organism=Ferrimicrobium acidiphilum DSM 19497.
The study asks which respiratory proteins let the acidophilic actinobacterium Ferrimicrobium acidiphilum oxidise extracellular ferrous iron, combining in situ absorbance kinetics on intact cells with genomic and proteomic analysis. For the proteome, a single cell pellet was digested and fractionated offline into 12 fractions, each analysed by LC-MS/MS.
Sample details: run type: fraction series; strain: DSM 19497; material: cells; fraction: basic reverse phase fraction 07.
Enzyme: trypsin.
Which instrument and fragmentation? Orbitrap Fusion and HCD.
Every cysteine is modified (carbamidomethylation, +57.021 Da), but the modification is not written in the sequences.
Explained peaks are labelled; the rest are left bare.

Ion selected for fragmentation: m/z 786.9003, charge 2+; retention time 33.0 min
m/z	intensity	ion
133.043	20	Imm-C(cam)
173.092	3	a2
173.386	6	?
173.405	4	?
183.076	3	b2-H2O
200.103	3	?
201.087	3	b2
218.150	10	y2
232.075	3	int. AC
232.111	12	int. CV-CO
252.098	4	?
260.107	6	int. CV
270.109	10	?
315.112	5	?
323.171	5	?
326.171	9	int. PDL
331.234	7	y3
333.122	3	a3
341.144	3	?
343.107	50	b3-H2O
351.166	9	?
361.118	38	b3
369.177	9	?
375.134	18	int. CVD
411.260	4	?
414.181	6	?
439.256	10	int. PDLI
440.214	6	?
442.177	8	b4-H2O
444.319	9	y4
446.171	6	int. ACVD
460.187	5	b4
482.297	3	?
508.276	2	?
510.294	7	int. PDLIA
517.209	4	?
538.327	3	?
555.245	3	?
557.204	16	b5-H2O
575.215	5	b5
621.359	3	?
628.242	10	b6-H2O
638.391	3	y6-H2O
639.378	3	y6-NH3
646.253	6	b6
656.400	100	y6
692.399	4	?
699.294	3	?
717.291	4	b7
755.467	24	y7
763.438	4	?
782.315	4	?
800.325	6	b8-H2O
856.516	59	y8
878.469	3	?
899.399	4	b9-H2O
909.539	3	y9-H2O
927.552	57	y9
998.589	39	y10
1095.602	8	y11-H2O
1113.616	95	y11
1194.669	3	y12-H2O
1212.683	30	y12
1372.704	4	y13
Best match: EACVDAATVPDLIAK - very high, 99%
Modifications: only the fixed ones
Molecular formula: C67H113N17O24S
Mass error: -0.3 ppm
Matched intensity: 87%
Backbone bonds with an ion: 11 of 14
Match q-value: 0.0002
Protein's organism: Ferrimicrobium acidiphilum